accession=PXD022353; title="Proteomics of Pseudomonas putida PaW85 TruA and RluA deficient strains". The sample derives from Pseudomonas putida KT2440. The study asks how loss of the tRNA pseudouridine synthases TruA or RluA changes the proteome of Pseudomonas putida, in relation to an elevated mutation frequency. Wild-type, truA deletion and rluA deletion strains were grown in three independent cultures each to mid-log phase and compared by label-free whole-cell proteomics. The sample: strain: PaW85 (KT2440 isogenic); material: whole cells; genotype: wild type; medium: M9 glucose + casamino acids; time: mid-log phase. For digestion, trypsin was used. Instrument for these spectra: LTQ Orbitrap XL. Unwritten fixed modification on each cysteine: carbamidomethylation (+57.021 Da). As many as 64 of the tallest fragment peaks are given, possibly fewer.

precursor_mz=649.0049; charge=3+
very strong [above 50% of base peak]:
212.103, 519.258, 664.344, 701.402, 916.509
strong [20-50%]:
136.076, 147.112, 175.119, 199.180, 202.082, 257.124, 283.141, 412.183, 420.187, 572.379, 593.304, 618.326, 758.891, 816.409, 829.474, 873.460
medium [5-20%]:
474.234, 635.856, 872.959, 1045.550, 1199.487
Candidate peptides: {"AGQYVVPNAESGAEALAAVK": "90%"}
Molecular formula: C85H137N23O29; Intensity explained: 61%; Backbone bonds with an ion: 9 of 19; Protein: Phosphate-binding protein PstS (pstS, Q88JJ3); Protein's organism: Pseudomonas putida; Observed mass: 1943.993 Da; Residues whose order the peaks leave open: A1-Q3, P7-A9, G12-E14, A15-V19
Peak identities: y1 at 147.11, y6 at 572.38, y9 at 829.47, y10 at 916.51, y11 at 1045.55, y14++ at 664.34, b3 at 257.12, b4 at 420.19, b5 at 519.26, b6 at 618.33, PN internal at 212.10, PNA internal at 283.14, PNAE internal at 412.18, imm(Y) at 136.08